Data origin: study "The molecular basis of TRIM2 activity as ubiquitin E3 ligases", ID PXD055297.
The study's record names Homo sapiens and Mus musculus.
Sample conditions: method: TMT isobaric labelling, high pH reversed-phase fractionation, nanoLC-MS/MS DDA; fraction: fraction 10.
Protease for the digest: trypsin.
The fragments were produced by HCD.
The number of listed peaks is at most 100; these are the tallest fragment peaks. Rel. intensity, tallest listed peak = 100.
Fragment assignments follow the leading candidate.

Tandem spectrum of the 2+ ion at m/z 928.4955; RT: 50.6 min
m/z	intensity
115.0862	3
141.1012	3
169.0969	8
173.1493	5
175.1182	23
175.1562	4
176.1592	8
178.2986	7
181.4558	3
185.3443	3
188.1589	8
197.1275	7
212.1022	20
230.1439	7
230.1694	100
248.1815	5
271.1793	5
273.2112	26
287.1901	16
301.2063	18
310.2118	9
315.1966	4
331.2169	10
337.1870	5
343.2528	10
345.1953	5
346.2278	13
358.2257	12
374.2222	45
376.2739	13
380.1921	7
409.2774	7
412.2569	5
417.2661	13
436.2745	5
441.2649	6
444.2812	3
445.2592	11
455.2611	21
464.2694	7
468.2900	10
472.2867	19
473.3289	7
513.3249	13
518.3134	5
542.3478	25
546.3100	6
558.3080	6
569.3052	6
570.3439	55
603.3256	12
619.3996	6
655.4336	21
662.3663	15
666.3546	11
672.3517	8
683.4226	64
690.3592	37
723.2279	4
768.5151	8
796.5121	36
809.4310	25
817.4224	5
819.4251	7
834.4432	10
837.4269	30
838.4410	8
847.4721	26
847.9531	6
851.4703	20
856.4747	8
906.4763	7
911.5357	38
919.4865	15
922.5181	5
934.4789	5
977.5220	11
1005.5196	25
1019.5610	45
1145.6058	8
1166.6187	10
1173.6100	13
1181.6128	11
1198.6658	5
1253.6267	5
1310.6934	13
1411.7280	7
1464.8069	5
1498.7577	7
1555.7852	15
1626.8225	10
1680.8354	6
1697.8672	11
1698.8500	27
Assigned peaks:
* 175.12 = y1
* 230.17 = whole tag
* 273.21 = a1
* 301.21 = b1
* 337.19 = int. PAPA
* 358.23 = b2
* 380.19 = int. PAPN
* 417.27 = a3
* 445.26 = b3
* 455.26 = y4-NH3
* 472.29 = y4
* 518.31 = a4
* 546.31 = b4
* 569.31 = y5-NH3
* 603.33 = b5
* 662.37 = a6
* 666.35 = y6-NH3
* 672.35 = b6-H2O
* 690.36 = b6
* 809.43 = a7
* 834.44 = y8-NH3
* 837.43 = b7
* 851.47 = y8
* 919.49 = parent-H2O²⁺
* 934.48 = b8
* 977.52 = a9
* 1005.52 = b9
* 1019.56 = y10
* 1145.61 = a11
* 1166.62 = y11
* 1173.61 = b11
* 1411.73 = y14
* 1498.76 = y15
* 1555.79 = y16
Match: (tmt)-AGSTGSFPAPAPNPSLR
Match probability: 99%
Close rivals: -
Formula: C79[13C]4H131N22[15N]O25; Precursor mass error: -1.4 ppm; Bond coverage: 12 of 16; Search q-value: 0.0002; Source protein: SURP and G-patch domain-containing protein 1 (Sugp1, Q8CH02); Protein's organism: Mus musculus; Stretches of unproven order: P10-A11, P12-N13, P14-L16